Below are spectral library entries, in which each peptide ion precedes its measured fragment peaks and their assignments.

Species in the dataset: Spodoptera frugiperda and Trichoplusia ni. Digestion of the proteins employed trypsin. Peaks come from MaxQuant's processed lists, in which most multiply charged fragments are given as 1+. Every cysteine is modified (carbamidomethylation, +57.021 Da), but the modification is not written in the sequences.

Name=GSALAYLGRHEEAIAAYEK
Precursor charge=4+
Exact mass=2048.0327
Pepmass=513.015
1720.869 (1000) = y(15)
1486.762 (649) = y(13)
1649.826 (598) = y(14)
1373.680 (580) = y(12)
581.292 (379) = y(5)
157.133 (284) = AL-CO internal
1211.619 (253)
995.642 (245)
185.128 (241) = AL internal
136.076 (234) = immonium Y
574.629 (229)
1140.578 (208)
826.429 (191)
198.087 (189) = b(3)-H2O
207.112 (157)
510.258 (155) = y(4)
147.113 (151) = y(1)
129.102 (147) = y(1)-H2O
1905.001 (128) = y(17)
611.984 (95) = y(16)+++
145.061 (89) = b(2)
187.145 (78)
215.139 (75)
439.217 (72) = y(3)
636.326 (71)
478.731 (67)
694.369 (65) = y(6)
574.301 (62) = y(15)+++
130.086 (62) = y(1)-NH3
422.880 (62)
793.387 (58)
120.081 (58)
1211.608 (57)
642.823 (57) = b(12)++
258.146 (51) = y(2)-H2O
752.873 (49)
506.929 (49)
678.835 (49) = y(12)-NH3++
485.598 (48)
649.104 (48)
521.779 (47)
699.383 (47)
489.254 (46)
199.051 (44)
159.078 (42) = SA internal
300.463 (41)
185.167 (38)
132.918 (28)
Posterior probability: 99%